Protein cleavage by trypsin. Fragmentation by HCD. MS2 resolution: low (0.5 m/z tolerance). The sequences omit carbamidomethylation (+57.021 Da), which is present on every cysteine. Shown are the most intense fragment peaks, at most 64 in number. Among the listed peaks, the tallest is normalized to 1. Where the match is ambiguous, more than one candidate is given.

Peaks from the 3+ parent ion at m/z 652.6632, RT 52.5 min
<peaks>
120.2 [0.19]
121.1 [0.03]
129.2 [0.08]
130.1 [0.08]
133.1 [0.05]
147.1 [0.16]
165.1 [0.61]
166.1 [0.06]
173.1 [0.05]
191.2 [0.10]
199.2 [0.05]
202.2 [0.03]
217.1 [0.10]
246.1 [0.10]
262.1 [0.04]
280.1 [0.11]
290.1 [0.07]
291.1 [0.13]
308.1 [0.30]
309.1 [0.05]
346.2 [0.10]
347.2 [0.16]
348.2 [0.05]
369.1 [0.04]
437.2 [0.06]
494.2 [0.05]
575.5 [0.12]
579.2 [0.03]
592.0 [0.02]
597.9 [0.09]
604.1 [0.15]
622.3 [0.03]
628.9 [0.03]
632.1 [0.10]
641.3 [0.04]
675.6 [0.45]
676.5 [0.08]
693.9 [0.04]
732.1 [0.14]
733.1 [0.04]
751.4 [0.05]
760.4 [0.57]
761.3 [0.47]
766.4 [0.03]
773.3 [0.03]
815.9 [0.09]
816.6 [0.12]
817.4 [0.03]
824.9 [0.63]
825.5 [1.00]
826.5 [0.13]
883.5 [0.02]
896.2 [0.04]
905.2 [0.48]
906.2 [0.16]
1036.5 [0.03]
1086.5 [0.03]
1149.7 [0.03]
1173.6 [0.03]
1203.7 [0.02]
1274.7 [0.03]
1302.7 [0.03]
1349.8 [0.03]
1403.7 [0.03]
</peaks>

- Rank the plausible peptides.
  FCEGLSILNRGSSGMTVK
Certainty: 0.99
Alternatives: nothing close

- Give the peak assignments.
  120.2 imm(F); 129.2 y1-H2O; 147.1 y1; 246.1 y2; 280.1 a2; 290.1 b2-H2O; 308.1 b2; 346.2 y10 3+ or y7-H2O 2+; 347.2 y3; 437.2 b3; 494.2 b4; 575.5 y11 2+; 579.2 a5; 622.3 y6; 632.1 y12 2+; 675.6 y13 2+; 732.1 y14 2+; 751.4 y15-H2O 2+; 760.4 y15 2+; 766.4 y8; 815.9 y16-H2O 2+; 824.9 y16 2+; 905.2 y17 2+ or b17 2+; 1036.5 y10; 1149.7 y11; 1173.6 b10-NH3; 1349.8 y13; 1403.7 b13-H2O

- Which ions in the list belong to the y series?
  y1, y2, y3, y6, y8, y10, y11, y12, y13, y14, y15 and y16.

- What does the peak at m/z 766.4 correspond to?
  The m/z 766.4 peak is y8, meaning the last 8 residues (GSSGMTVK), charge 1+.

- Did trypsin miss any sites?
  Yes: after R10 (1 in all).

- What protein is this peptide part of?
  Major seminal plasma glycoprotein PSP-I (P35495), residues 94 to 111 (not unique: other genes encoding it, 3).